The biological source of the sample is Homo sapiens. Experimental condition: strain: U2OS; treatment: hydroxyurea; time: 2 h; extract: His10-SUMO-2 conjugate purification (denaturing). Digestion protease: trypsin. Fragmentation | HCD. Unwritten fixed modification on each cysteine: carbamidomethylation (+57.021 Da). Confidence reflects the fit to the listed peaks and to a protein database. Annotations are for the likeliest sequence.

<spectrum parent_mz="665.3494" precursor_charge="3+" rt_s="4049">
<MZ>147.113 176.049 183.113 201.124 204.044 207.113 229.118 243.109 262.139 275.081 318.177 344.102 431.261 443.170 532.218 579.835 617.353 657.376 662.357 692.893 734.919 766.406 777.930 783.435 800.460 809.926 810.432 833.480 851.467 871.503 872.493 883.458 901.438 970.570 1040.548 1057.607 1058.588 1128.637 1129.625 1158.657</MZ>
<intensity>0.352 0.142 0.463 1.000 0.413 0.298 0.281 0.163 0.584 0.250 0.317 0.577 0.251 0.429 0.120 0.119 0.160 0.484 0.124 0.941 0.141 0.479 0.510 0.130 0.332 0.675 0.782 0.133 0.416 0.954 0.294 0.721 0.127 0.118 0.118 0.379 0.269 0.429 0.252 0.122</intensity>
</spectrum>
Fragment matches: 147.113 (y1 +K), 262.139 (y2 +D), 617.353 (y5 +ILE), 1058.588 (y9), 657.376 (y12(2+) +GVV), 692.893 (y13(2+) +A), 766.406 (y14(2+) +M[+15.9949]), 809.926 (y15(2+) +S), 883.458 (y16(2+) +F), 229.118 (b2 +EV), 777.930 (y15-CH4SO(2+)), 851.467 (y16-CH4SO(2+)), 201.124 (a2), 810.432 (y15(2+) 13C)
Candidate: EVFSM[+15.9949]AGVVVRADILEDK [confident, 99%]
PTMs: oxidation on M5
Theoretical neutral mass: 1993.0190 Da
Share of listed intensity explained: 52%
Bonds covered: 9 of 17
Species: Homo sapiens
Measured neutral mass: 1993.026 Da
Residues whose order the peaks leave open: E1-V2, G7-V9, V10-D13, I14-E16